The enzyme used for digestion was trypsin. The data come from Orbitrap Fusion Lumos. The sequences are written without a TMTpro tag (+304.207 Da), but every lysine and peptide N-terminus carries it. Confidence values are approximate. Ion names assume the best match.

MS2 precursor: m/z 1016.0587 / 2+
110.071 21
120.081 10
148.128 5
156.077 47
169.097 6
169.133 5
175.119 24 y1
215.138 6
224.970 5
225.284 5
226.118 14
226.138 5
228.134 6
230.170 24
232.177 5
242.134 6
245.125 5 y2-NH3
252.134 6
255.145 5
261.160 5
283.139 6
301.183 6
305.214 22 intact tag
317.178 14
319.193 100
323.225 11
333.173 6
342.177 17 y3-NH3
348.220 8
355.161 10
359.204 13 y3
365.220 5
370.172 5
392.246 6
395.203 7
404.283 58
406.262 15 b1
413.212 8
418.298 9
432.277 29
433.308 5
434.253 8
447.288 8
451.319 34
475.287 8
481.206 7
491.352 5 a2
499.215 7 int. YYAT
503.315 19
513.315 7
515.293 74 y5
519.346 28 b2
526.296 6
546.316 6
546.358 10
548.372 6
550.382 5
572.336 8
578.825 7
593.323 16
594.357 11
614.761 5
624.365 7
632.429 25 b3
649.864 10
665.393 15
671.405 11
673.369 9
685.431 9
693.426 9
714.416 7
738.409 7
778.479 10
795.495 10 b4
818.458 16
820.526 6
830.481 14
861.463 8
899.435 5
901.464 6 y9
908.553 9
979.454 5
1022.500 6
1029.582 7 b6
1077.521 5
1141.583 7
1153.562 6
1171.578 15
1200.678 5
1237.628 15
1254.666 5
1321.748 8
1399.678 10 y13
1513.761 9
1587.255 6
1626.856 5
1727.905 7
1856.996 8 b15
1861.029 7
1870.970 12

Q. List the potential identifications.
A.
- TLIYYATSLADGVPSR	99%

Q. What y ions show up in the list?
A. y1, y3, y5, y9 and y13.

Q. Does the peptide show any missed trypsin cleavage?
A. Count: 0.